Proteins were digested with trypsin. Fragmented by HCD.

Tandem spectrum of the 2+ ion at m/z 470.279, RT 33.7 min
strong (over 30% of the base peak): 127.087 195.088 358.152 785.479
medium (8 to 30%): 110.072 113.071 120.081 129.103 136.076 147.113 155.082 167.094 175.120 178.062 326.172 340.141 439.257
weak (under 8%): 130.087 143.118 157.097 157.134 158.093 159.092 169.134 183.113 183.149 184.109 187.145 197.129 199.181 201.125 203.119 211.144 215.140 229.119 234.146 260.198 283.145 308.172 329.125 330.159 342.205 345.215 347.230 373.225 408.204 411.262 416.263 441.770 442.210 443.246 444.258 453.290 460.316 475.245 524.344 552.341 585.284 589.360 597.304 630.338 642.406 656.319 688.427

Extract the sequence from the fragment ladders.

The precursor has m/z 470.279 and charge 2+, which gives a neutral mass of 938.543 Da.

The y series goes from the C-terminus, and its starting value is water plus a proton (19.018):
y1 147.113: +128.095 = K
y2 234.146: +87.033 = S
y3 347.230: +113.084 = L/I
y4 460.316: +113.086 = L/I
y5 589.360: +129.044 = E
y6 688.427: +99.067 = V
y7 785.479: +97.052 = P
Delta (MH+ - last y): 154.07 = a gap that could be G + P

What the steps support is [154.07 Da]PVELLSK; they leave the rest open. Each L may be isoleucine.

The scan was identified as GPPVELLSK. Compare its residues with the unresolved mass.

GP accounts for the 154.07 gap (calc. 154.074).
Peptide mass: 938.544 Da (calculated).

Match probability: 0.99
Annotation: 147.113 [y1]; 234.146 [y2]; 347.230 [y3]; 460.316 [y4]; 589.360 [y5]; 688.427 [y6]; 785.479 [y7]; 441.770 [y8++]; 155.082 [b2]; 129.103 [y1-H2O]; 130.087 [y1-NH3]; 127.087 [a2]; 326.172 [int(PVE)]; 342.205 [int(VEL)]; 439.257 [int(PVEL)]; 552.341 [int(PVELL)]